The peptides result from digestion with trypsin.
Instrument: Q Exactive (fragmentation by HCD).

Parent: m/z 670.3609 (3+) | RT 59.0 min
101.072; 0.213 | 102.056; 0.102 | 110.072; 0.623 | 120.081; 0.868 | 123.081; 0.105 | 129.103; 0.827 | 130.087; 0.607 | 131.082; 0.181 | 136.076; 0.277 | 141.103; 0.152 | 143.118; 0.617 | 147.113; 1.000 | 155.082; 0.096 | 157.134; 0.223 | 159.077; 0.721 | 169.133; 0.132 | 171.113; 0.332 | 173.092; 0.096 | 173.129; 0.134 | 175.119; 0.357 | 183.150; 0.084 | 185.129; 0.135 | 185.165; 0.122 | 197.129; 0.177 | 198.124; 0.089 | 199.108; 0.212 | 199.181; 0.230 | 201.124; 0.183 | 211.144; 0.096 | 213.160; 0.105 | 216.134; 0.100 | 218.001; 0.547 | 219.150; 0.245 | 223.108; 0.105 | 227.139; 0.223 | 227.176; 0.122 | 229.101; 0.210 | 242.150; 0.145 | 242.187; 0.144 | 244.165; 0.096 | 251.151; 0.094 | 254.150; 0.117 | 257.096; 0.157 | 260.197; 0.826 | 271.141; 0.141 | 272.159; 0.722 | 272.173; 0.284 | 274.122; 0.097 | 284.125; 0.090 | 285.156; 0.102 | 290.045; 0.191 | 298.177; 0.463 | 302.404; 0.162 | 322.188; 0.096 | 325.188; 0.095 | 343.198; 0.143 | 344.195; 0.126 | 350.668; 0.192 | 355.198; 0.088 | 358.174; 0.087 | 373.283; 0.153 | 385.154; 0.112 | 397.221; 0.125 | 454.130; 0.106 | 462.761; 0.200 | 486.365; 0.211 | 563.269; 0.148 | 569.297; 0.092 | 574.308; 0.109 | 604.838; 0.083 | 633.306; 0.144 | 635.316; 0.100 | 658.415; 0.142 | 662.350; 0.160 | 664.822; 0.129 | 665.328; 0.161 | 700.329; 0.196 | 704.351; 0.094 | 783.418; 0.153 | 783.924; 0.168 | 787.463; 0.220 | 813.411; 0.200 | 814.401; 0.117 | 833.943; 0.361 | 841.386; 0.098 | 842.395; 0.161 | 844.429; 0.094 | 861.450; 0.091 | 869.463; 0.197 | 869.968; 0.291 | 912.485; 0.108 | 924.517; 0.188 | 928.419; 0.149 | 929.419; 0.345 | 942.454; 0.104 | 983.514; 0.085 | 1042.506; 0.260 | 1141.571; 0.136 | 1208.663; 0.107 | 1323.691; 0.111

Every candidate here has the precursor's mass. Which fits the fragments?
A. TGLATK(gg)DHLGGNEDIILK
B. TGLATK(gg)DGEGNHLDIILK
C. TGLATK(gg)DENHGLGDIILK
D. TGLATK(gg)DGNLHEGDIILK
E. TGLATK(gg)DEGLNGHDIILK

D, peptide TGLATK(gg)DGNLHEGDIILK. Ion matches (b and y): 14 for A, 14 for B, 15 for C, 18 for D and 14 for E.

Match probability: 0.99
What each peak is: 147.113 y1 +K, 260.197 y2 +L, 373.283 y3 +I, 486.365 y4 +I, 658.415 y6 +GD, 787.463 y7 +E, 924.517 y8 +H, 462.761 y8^2+, 1208.663 y11 +GNL, 604.838 y11^2+, 1323.691 y12 +D, 662.350 y12^2+, 783.418 y13^2+ +K(gg), 833.943 y14^2+ +T, 869.463 y15^2+ +A, 159.077 b2 +TG, 272.159 b3 +L, 343.198 b4 +A, 129.103 y1-H2O, 130.087 y1-NH3, 242.187 y2-H2O, 254.150 b3-H2O, 325.188 b4-H2O, 131.082 a2, 244.165 a3, 242.150 GLA internal, 285.156 GNL internal, 102.056 immonium E, 110.072 immonium H, 783.924 y13^2+ 13C, 869.968 y15^2+ 13C